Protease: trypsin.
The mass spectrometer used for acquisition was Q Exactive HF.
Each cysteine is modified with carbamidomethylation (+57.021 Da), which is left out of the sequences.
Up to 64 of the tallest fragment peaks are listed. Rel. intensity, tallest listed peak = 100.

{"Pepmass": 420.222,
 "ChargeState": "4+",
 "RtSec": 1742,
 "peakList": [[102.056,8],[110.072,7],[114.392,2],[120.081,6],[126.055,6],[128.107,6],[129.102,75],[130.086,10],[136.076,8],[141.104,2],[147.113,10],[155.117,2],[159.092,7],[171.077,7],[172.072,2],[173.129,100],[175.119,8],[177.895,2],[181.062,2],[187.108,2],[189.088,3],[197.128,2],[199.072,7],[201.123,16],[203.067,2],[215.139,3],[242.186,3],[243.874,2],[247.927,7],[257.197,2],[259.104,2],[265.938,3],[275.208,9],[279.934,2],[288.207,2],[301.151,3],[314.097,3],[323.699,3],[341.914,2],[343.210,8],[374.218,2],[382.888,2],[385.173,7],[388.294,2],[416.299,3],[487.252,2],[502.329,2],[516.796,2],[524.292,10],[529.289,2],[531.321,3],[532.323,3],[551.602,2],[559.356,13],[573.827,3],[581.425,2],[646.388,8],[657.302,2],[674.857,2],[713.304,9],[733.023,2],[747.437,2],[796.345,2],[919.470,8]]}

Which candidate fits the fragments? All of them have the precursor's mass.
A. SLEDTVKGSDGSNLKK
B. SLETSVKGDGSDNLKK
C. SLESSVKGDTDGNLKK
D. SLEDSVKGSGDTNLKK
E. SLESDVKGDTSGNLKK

E

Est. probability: 99%
Peaks accounted for: 147.11: y1 | 275.21: y2 | 388.29: y3 | 502.33: y4 | 559.36: y5 | 646.39: y6 | 323.70: y6(2+) | 747.44: y7 | 374.22: y7(2+) | 524.29: y10(2+) | 573.83: y11(2+) | 382.89: y11(3+) | 674.86: y13(2+) | 201.12: b2 | 129.10: y1-H2O | 130.09: y1-NH3 | 257.20: y2-H2O | 173.13: a2 | 171.08: internal-TS-H2O | 172.07: internal-GN | 189.09: internal-TS | 203.07: internal-SD | 242.19: internal-LK | 259.10: internal-SGN | 301.15: internal-KGD | 102.06: imm E